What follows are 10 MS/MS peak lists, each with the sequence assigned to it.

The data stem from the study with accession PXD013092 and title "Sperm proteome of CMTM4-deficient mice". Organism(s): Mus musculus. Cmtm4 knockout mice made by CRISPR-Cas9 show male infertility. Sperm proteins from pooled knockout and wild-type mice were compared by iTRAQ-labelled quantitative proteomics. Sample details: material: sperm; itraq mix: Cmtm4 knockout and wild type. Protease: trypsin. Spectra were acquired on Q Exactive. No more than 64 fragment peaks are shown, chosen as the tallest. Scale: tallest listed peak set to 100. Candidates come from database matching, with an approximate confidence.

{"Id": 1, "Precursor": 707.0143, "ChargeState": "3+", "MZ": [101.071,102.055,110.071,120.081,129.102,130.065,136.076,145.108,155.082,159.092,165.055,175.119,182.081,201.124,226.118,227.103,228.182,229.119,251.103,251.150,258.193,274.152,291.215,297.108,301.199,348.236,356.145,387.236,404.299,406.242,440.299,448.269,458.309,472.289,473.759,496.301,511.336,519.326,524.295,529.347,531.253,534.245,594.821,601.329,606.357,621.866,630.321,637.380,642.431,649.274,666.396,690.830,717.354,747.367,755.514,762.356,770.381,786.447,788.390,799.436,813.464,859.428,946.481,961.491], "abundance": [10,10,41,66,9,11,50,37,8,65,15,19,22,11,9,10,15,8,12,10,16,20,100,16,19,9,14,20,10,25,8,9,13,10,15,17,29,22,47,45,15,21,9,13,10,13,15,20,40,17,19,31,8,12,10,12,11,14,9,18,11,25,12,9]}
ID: (+144.10)-EQEVSAAWQALLDAC(+57.02)AGR
Certainty: near certain
Modifications: an iTRAQ 4-plex tag on the N-terminus and carbamidomethylation on C15
Error: -3.5 ppm
Protein: Spectrin beta chain, erythrocytic (Sptb, P15508)
Fragment ions: y1 at 175.119, y5 at 534.245, y6 at 649.274, y7 at 762.356, y9 at 946.481, b1 at 274.152, b3 at 531.253, b4 at 630.321, b5 at 717.354, b6 at 788.390, b7 at 859.428, b6-H2O at 770.381, Q immonium at 101.071, E immonium at 102.055, W immonium at 159.092, whole tag at 145.108

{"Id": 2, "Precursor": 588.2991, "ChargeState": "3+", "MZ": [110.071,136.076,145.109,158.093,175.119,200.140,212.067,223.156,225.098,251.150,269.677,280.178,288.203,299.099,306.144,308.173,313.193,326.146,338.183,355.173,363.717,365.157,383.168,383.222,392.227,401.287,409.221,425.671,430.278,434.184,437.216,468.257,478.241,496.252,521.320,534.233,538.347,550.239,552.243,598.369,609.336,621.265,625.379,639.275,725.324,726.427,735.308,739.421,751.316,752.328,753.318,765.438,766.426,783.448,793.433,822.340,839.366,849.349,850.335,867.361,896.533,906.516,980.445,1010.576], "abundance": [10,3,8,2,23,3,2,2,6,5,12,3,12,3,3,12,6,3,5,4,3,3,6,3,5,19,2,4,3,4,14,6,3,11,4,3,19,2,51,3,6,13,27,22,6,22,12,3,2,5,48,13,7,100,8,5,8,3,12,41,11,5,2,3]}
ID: (+144.10)-YEDSNNLGTSHLLR
Certainty: near certain
Modifications: an iTRAQ 4-plex tag on the N-terminus
Error: -0.7 ppm
Protein: Cytochrome b-c1 complex subunit 2, mitochondrial (Uqcrc2, Q9DB77)
Fragment ions: y1 at 175.119, y2 at 288.203, y3 at 401.287, y4 at 538.347, y4++ at 269.677, y5 at 625.379, y5++ at 313.193, y6 at 726.427, y6++ at 363.717, y7 at 783.448, y7++ at 392.227, y8 at 896.533, y9 at 1010.576, b1 at 308.173, b2 at 437.216, b3 at 552.243, b4 at 639.275, b5 at 753.318, b6 at 867.361, b7 at 980.445, y1-NH3 at 158.093, y4-NH3 at 521.320, y7-H2O at 765.438, y7-NH3 at 766.426, y7-H2O++ at 383.222, b3-H2O at 534.233, b4-H2O at 621.265, b5-H2O at 735.308, b6-H2O at 849.349, b6-NH3 at 850.335, a1 at 280.178, a2 at 409.221, a5 at 725.324, a6 at 839.366, HL-CO internal at 223.156, SH internal at 225.098, HL internal at 251.150, TSH internal at 326.146, SHL internal at 338.183, GTSH internal at 383.168, H immonium at 110.071, Y immonium at 136.076, whole tag at 145.109

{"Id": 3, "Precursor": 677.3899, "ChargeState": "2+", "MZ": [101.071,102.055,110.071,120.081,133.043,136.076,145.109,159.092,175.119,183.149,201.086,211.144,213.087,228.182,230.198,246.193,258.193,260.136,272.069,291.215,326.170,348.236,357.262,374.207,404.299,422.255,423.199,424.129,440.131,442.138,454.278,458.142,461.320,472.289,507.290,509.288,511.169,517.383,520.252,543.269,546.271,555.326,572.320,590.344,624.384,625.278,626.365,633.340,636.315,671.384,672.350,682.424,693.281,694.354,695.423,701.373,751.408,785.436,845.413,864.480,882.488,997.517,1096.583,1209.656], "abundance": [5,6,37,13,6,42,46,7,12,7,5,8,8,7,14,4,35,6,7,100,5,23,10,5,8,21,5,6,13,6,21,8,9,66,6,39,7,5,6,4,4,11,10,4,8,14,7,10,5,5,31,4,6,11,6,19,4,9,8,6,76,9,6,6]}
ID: (+144.10)-LVDPLYSMK(+144.10)
Certainty: near certain
Modifications: an iTRAQ 4-plex tag on the N-terminus and an iTRAQ 4-plex tag on K9
Error: +2.6 ppm
Protein: Glucosamine-6-phosphate deaminase 2 (Gnpda2, Q9CRC9)
Fragment ions: y1 at 291.215, y2 at 422.255, y3 at 509.288, y4 at 672.350, y5 at 785.436, y6 at 882.488, y7 at 997.517, y8 at 1096.583, b1 at 258.193, b2 at 357.262, b3 at 472.289, b5 at 682.424, y6-H2O at 864.480, b3-H2O at 454.278, a1 at 230.198, PL-CO internal at 183.149, PL internal at 211.144, DP internal at 213.087, DPL internal at 326.170, PLY internal at 374.207, Y immonium at 136.076, whole tag at 145.109

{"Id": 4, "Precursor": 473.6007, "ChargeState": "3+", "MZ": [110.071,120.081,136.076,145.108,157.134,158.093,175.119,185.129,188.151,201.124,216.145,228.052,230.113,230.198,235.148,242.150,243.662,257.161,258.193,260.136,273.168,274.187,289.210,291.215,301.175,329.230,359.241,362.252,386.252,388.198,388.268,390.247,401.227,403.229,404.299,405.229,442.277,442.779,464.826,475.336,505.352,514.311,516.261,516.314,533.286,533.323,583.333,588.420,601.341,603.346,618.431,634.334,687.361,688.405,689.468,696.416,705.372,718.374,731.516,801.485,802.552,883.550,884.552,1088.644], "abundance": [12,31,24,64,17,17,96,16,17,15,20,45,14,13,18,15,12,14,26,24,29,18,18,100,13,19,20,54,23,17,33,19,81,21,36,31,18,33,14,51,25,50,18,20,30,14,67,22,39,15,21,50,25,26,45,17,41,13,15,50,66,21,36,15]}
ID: (+144.10)-QQISLATQMVR
Certainty: near certain
Modifications: an iTRAQ 4-plex tag on the N-terminus
Error: -2.1 ppm
Protein: T-complex protein 1 subunit epsilon (Cct5, P80316)
Fragment ions: y1 at 175.119, y2 at 274.187, y3 at 405.229, y4 at 533.286, y5 at 634.334, y6 at 705.372, b1 at 273.168, b2 at 401.227, b3 at 514.311, b4 at 601.341, y1-NH3 at 158.093, y2-NH3 at 257.161, y3-NH3 at 388.198, y4-NH3 at 516.261, y6-H2O at 687.361, b4-H2O at 583.333, b5-H2O at 696.416, whole tag at 145.108

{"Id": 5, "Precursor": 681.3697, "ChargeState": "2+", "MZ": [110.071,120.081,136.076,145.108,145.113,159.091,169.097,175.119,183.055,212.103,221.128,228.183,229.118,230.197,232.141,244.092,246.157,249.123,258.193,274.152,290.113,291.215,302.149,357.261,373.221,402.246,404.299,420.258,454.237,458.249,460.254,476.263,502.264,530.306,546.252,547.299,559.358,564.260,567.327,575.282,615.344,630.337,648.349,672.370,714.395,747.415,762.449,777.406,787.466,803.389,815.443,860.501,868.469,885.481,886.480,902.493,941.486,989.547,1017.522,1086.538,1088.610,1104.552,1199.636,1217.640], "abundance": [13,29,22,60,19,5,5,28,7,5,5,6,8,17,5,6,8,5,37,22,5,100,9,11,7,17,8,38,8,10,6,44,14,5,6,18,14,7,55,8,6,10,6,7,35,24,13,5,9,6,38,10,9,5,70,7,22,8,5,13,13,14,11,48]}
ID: (+144.10)-SLDDIDLSALR
Certainty: very likely
Modifications: an iTRAQ 4-plex tag on the N-terminus
Error: -5.2 ppm
Protein: Misshapen-like kinase 1 (Mink1, Q9JM52)
Fragment ions: y1 at 175.119, y5 at 559.358, y7 at 787.466, y8 at 902.493, y9 at 1017.522, b1 at 232.141, b3 at 460.254, b4 at 575.282, b6 at 803.389, prec-H2O++ at 672.370, whole tag at 145.108

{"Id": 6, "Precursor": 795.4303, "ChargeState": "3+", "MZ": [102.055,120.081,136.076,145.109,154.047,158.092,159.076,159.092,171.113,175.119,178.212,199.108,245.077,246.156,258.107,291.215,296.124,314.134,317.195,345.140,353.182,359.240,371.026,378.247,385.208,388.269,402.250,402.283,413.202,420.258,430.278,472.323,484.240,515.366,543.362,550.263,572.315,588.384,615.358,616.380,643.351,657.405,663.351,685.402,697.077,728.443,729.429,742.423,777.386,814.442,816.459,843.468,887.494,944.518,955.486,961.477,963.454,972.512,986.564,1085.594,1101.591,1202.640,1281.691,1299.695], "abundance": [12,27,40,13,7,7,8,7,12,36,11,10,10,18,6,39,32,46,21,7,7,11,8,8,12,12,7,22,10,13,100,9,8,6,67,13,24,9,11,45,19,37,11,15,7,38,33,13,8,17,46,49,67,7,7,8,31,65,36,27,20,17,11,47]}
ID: (+144.10)-TALINADELPTDVASGEALLAR
Certainty: near certain
Modifications: an iTRAQ 4-plex tag on the N-terminus
Error: -1.1 ppm
Protein: Spectrin alpha chain, erythrocytic 1 (Spta1, P08032)
Fragment ions: y1 at 175.119, y3 at 359.240, y4 at 472.323, y7 at 729.429, y8 at 816.459, y9 at 887.494, y10 at 986.564, y11 at 1101.591, y12 at 1202.640, y13 at 1299.695, b1 at 246.156, b2 at 317.195, b3 at 430.278, b4 at 543.362, b5 at 657.405, b6 at 728.443, b7 at 843.468, b8 at 972.512, b9 at 1085.594, y1-NH3 at 158.092, y13-H2O at 1281.691, b8-NH3 at 955.486, a3 at 402.283, a4 at 515.366, a8 at 944.518, AS internal at 159.076, VA internal at 171.113, PT internal at 199.108, DE internal at 245.077, GEA internal at 258.107, PTD-H2O internal at 296.124, PTD internal at 314.134, ASGE internal at 345.140, PTDV internal at 413.202, PTDVA internal at 484.240, E immonium at 102.055, whole tag at 145.109

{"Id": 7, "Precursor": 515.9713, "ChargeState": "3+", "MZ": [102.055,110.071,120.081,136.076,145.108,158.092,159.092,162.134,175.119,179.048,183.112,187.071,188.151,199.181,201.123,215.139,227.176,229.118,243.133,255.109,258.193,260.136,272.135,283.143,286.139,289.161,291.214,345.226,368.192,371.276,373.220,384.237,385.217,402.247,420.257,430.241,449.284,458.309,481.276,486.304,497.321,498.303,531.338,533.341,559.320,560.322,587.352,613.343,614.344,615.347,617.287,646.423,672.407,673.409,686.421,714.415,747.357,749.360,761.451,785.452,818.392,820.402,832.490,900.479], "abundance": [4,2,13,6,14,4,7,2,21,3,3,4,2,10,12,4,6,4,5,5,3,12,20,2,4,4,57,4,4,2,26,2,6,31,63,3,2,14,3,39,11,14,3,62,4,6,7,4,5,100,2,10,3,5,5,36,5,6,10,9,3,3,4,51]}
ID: (+144.10)-DLLEVADILEK(+144.10)
Certainty: near certain
Modifications: an iTRAQ 4-plex tag on the N-terminus and an iTRAQ 4-plex tag on K11
Error: +1.0 ppm
Protein: GrpE protein homolog 1, mitochondrial (Grpel1, Q99LP6)
Fragment ions: y1 at 291.214, y2 at 420.257, y3 at 533.341, y4 at 646.423, y5 at 761.451, y6 at 832.490, b1 at 260.136, b2 at 373.220, b3 at 486.304, b4 at 615.347, b5 at 714.415, b6 at 785.452, b7 at 900.479, y2-H2O at 402.247, a2 at 345.226, a3 at 458.309, a4 at 587.352, a5 at 686.421, AD internal at 187.071, LL-CO internal at 199.181, EV-CO internal at 201.123, LE-CO internal at 215.139, LL internal at 227.176, EV internal at 229.118, LE internal at 243.133, VAD internal at 286.139, E immonium at 102.055, whole tag at 145.108

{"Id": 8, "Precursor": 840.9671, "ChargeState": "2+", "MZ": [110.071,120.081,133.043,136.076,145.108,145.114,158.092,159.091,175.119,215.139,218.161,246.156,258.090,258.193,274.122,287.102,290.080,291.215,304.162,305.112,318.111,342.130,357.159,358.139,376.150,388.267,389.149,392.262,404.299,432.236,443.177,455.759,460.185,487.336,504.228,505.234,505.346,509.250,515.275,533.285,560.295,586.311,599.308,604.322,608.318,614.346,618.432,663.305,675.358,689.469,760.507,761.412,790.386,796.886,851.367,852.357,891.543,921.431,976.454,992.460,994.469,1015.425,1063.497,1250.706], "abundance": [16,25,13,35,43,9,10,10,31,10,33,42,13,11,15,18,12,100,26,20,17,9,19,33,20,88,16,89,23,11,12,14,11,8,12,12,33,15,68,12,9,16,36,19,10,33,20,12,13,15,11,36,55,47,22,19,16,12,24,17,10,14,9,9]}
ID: (+144.10)-TWTAADMAALITK(+144.10)
Certainty: near certain
Modifications: an iTRAQ 4-plex tag on the N-terminus and an iTRAQ 4-plex tag on K13
Error: +2.2 ppm
Fragment ions: y1 at 291.215, y2 at 392.262, y3 at 505.346, y4 at 618.432, y5 at 689.469, y6 at 760.507, y7 at 891.543, b1 at 246.156, b2 at 432.236, b3 at 533.285, b4 at 604.322, b5 at 675.358, b6 at 790.386, b7 at 921.431, b8 at 992.460, b9 at 1063.497, y3-H2O at 487.336, b3-H2O at 515.275, b4-H2O at 586.311, a1 at 218.161, IT internal at 215.139, MAA internal at 274.122, ADM internal at 318.111, AADM internal at 389.149, W immonium at 159.091, whole tag at 145.108

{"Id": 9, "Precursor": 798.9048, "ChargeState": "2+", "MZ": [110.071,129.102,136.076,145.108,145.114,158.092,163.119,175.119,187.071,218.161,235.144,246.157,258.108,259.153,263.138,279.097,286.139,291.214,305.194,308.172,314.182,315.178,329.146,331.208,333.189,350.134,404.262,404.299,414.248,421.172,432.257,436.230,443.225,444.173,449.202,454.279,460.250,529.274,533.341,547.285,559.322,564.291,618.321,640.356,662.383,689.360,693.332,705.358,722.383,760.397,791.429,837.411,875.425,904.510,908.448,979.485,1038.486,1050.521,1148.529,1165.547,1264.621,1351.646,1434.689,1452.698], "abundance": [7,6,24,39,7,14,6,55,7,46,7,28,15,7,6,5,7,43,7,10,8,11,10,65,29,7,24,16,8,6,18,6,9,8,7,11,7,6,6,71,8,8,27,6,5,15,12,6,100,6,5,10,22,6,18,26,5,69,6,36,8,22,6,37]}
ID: (+144.10)-TSVDAAADYVEGVR
Certainty: near certain
Modifications: an iTRAQ 4-plex tag on the N-terminus
Error: +2.3 ppm
Protein: Dihydroorotate dehydrogenase (quinone), mitochondrial (Dhodh, O35435)
Fragment ions: y1 at 175.119, y3 at 331.208, y4 at 460.250, y5 at 559.322, y6 at 722.383, y7 at 837.411, y8 at 908.448, y9 at 979.485, y10 at 1050.521, y11 at 1165.547, y12 at 1264.621, y13 at 1351.646, b1 at 246.157, b2 at 333.189, b3 at 432.257, b4 at 547.285, b5 at 618.321, b6 at 689.360, b7 at 760.397, b8 at 875.425, b9 at 1038.486, y1-NH3 at 158.092, y3-NH3 at 314.182, y4-NH3 at 443.225, y6-NH3 at 705.358, y11-NH3 at 1148.529, b2-H2O at 315.178, b3-H2O at 414.248, b4-H2O at 529.274, a1 at 218.161, a2 at 305.194, a3 at 404.262, DA internal at 187.071, YV-CO internal at 235.144, DAA internal at 258.108, YV internal at 263.138, DY internal at 279.097, VDA internal at 286.139, DAAA internal at 329.146, ADY internal at 350.134, AADY internal at 421.172, ADYV internal at 449.202, Y immonium at 136.076, whole tag at 145.108

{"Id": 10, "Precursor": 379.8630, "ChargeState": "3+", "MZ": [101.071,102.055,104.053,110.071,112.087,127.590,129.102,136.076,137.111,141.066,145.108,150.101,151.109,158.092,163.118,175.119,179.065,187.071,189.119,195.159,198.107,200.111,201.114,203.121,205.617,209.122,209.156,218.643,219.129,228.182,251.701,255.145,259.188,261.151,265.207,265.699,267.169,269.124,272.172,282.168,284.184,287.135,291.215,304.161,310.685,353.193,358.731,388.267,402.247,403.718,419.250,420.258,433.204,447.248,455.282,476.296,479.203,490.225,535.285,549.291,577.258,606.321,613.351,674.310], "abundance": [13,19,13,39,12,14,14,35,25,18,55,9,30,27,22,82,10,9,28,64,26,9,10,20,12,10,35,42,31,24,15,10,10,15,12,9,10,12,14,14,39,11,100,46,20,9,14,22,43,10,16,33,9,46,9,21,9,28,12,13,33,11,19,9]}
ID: (+144.10)-RYPSGEER
Certainty: near certain
Modifications: an iTRAQ 4-plex tag on the N-terminus
Error: -2.1 ppm
Protein: NADH dehydrogenase [ubiquinone] iron-sulfur protein 8, mitochondrial (Ndufs8, Q8K3J1)
Fragment ions: y1 at 175.119, y2 at 304.161, y3 at 433.204, y4 at 490.225, y5 at 577.258, y6 at 674.310, b1++ at 151.109, b5++ at 353.193, y1-NH3 at 158.092, y2-NH3 at 287.135, b2-NH3 at 447.248, E immonium at 102.055, R-NH3 immonium at 112.087, Y immonium at 136.076, whole tag at 145.108